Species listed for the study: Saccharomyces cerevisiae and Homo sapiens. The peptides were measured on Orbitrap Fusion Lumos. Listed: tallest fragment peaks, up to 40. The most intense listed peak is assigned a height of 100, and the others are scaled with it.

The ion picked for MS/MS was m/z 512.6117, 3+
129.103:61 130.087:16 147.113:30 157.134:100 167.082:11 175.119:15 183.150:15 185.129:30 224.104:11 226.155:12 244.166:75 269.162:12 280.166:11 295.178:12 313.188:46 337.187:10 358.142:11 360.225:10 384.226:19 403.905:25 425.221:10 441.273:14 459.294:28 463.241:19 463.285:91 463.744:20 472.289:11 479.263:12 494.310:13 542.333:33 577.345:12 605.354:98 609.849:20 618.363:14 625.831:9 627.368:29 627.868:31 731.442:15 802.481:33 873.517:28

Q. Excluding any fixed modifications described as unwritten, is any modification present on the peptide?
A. Yes, it bears phosphorylation on S4.

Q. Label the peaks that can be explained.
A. y1 +K 147.113; y4 +PSK 459.294; y7 +GSK 731.442; y8 +A 802.481; y9 +A 873.517; y11++ +PL 542.333; y12++ +S(+79.97) 625.831; b2 +AI 185.129; y1-H2O 129.103; y1-NH3 130.087; y13-H3PO4++ 627.368; a2 157.134; int. SKP-H2O 295.178; int. SKP 313.188; y13-H3PO4++ 13C 627.868

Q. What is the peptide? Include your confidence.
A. AITS(+79.97)PLAAGSKPSKK, fairly confident

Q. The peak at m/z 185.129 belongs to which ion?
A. m/z: 185.129 | Ion: b2 | Description: the first 2 residues (AI), charge 1+

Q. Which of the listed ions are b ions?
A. b2.

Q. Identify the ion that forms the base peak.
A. The annotation at m/z 157.134 is a2, which stands for the first 2 residues (AI), charge 1+, minus CO.

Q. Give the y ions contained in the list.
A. y1, y4, y7, y8, y9, y11 and y12.